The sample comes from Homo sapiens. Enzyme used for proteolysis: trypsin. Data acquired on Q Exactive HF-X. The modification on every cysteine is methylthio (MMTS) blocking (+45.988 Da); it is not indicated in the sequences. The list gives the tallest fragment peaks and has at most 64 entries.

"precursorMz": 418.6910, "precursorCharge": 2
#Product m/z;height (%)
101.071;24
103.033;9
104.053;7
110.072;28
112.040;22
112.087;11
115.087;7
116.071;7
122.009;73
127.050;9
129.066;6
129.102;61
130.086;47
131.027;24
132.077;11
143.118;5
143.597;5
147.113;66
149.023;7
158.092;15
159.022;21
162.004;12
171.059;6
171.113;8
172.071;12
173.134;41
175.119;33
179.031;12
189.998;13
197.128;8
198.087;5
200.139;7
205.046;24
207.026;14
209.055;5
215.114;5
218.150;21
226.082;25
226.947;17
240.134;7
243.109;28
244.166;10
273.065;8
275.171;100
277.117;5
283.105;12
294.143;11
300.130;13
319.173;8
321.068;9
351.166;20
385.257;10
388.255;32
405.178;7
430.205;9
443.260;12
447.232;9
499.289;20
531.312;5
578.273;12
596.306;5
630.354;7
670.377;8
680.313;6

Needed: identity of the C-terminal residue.
Lysine [K].

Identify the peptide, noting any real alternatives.
CGNQIGAK [99%]

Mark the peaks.
y1 147.113; y2 218.150; y3 275.171; y4 388.255; y6 630.354; b2 207.026; b3 321.068; y1-H2O 129.102; y1-NH3 130.086; y2-H2O 200.139; y5-NH3 499.289; a1 122.009; a2 179.031; internal-GNQ 300.130; Imm-Q 101.071

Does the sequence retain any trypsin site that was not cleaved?
None present.